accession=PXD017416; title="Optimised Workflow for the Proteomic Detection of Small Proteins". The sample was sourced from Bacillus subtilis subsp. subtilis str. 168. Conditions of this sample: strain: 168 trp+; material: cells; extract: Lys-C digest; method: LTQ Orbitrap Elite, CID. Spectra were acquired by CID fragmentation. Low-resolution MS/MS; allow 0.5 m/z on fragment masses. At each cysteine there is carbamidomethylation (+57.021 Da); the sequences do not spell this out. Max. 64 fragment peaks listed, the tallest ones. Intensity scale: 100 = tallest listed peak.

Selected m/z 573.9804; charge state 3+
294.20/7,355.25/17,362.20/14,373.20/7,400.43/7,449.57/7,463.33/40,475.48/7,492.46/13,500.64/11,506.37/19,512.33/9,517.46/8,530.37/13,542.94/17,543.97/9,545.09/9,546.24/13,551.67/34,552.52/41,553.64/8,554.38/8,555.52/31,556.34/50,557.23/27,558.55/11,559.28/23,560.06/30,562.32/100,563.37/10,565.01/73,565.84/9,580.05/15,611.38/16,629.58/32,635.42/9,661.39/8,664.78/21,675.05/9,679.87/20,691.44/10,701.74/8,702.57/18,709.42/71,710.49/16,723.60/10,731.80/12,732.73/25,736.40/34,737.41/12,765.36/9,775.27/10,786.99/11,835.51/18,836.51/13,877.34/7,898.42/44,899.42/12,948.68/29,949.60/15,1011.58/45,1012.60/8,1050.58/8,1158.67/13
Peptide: (+43.01)-KVQLVGDDLFVTNTK, probability 55% or K(+43.01)VQLVGDDLFVTNTK, probability 20% or other, probability 25%
Too few site-determining ions to place the modification firmly.
Observed mass: 1718.919 Da
Peak assignments under the best match: {"355.25": "y6^2+", "362.20": "y3", "449.57": "b8^2+", "463.33": "y4", "506.37": "b9^2+", "512.33": "b4", "555.52": "y10^2+", "562.32": "y5", "563.37": "y5 isotope", "580.05": "b10^2+", "611.38": "b5", "629.58": "b11^2+", "661.39": "y12^2+", "679.87": "b12^2+", "691.44": "y6-18", "709.42": "y6", "710.49": "y6 isotope", "775.27": "y14^2+", "898.42": "b8", "899.42": "b8 isotope", "1011.58": "b9", "1012.60": "b9 isotope", "1158.67": "b10"}